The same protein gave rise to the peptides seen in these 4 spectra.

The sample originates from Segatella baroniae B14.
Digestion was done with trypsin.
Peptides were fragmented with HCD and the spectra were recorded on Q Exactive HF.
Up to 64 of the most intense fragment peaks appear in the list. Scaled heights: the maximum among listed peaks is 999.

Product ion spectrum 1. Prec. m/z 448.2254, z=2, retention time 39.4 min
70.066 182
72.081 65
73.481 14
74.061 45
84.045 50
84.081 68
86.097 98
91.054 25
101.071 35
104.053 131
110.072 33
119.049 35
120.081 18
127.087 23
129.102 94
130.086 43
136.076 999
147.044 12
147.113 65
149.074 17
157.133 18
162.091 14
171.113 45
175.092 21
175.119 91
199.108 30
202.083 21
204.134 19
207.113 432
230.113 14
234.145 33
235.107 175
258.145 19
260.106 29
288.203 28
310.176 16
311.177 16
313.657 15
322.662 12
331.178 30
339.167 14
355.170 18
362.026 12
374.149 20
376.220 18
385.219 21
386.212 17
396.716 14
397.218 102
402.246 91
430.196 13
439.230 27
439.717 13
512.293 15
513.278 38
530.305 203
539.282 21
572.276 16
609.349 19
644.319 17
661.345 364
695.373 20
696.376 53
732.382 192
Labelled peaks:
* 175.119 = y1
* 288.203 = y2
* 402.246 = y3
* 530.305 = y4
* 661.345 = y5
* 331.178 = y5++
* 732.382 = y6
* 235.107 = b2
* 385.219 = y3-NH3
* 512.293 = y4-H2O
* 513.278 = y4-NH3
* 644.319 = y5-NH3
* 322.662 = y5-NH3++
* 207.113 = a2
* 439.717 = precursor-NH3++
* 260.106 = int(MQ)
* 374.149 = int(MQN)
* 84.045 = Q-NH3 immonium
* 86.097 = L/I immonium
* 101.071 = Q immonium
* 104.053 = M immonium
* 136.076 = Y immonium
Candidate peptides:
1) YAMQNIR, very strong, 99%

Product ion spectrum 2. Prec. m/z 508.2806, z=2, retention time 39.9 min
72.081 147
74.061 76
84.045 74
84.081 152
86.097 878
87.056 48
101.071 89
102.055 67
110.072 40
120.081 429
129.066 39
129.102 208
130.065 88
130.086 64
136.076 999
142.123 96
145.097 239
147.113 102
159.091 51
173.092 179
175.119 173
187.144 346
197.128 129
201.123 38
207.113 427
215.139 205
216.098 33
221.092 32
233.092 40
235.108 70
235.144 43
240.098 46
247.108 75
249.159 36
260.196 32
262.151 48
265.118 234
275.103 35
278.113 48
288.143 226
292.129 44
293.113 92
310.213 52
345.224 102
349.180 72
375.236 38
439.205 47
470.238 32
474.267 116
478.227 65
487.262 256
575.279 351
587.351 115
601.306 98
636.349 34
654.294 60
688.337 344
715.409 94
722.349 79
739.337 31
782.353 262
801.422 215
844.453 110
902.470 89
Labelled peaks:
* 175.119 = y1
* 487.262 = y4
* 601.306 = y5
* 688.337 = y6
* 801.422 = y7
* 902.470 = y8
* 215.139 = b2
* 470.238 = y4-NH3
* 197.128 = b2-H2O
* 310.213 = b3-H2O
* 187.144 = a2
* 74.061 = T immonium
* 86.097 = L/I immonium
* 87.056 = N immonium
Candidate peptides:
1) ITISNPTNR, very strong, 99%
Probable co-eluting peptide: EYFPESSR, charge 2, m/z 507.73; its peaks: y2 262.151, b2 293.113, y3 349.180, y4 478.227, y5 575.279, y6 722.349

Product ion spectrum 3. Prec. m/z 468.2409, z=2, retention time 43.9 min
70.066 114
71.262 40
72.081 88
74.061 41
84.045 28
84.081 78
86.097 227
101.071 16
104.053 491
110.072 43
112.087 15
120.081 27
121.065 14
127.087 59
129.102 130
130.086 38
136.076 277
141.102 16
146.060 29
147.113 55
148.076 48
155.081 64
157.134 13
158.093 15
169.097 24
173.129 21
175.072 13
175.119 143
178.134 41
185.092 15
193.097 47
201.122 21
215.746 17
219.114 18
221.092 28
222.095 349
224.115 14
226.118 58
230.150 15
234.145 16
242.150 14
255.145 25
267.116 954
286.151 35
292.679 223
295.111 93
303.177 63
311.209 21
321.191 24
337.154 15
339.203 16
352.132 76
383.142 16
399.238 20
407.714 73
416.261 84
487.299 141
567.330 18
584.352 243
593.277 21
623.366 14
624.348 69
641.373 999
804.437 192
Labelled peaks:
* 175.119 = y1
* 303.177 = y2
* 416.261 = y3
* 487.299 = y4
* 584.352 = y5
* 292.679 = y5++
* 641.373 = y6
* 321.191 = y6++
* 804.437 = y7
* 295.111 = b2
* 352.132 = b3
* 158.093 = y1-NH3
* 286.151 = y2-NH3
* 399.238 = y3-NH3
* 567.330 = y5-NH3
* 624.348 = y6-NH3
* 267.116 = a2
* 127.087 = int(GP-CO)
* 141.102 = int(PA-CO)
* 155.081 = int(GP)
* 169.097 = int(PA)
* 193.097 = int(YG-CO)
* 221.092 = int(YG)
* 226.118 = int(GPA)
* 242.150 = int(LQ)
* 339.203 = int(GPAL)
* 70.066 = P immonium
* 84.045 = Q-NH3 immonium
* 86.097 = L/I immonium
* 101.071 = Q immonium
* 104.053 = M immonium
* 112.087 = R-NH3 immonium
* 136.076 = Y immonium
Candidate peptides:
1) MYGPALQR, very strong, 99%

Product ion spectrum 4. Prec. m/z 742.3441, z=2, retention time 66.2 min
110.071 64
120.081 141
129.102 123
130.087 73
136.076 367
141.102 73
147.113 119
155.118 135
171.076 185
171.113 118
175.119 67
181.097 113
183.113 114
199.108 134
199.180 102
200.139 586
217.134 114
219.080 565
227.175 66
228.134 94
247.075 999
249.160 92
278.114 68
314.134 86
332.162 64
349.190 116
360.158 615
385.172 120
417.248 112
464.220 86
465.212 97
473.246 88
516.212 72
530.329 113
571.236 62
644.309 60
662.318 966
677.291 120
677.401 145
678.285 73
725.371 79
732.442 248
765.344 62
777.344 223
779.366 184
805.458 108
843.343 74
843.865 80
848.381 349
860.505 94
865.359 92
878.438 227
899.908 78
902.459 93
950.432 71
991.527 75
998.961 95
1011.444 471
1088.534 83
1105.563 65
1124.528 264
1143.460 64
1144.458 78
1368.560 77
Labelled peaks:
* 147.113 = y1
* 349.190 = y3
* 464.220 = y4
* 662.318 = y6
* 777.344 = y7
* 848.381 = y8
* 1011.444 = y9
* 1124.528 = y10
* 247.075 = b2
* 360.158 = b3
* 473.246 = b4
* 129.102 = y1-H2O
* 130.087 = y1-NH3
* 644.309 = y6-H2O
* 219.080 = a2
* 332.162 = a3
* 171.113 = int(PT-CO)
* 181.097 = int(PT-H2O)
* 199.108 = int(PT)
* 199.180 = int(IL-CO)
* 227.175 = int(IL)
* 314.134 = int(DPT)
* 385.172 = int(ADPT)
* 516.212 = int(PTDAM)
* 136.076 = Y immonium
Candidate peptides:
1) DMILYADPTDAMK, very strong, 99%

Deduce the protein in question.
Uncharacterized protein (PBR_1068, D8DUP8).

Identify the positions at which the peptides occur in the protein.
ITISNPTNR (25-33), MYGPALQR (131-138), DMILYADPTDAMK (308-320), YAMQNIR (392-398).

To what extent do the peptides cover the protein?
37 of 407 residues covered (9%).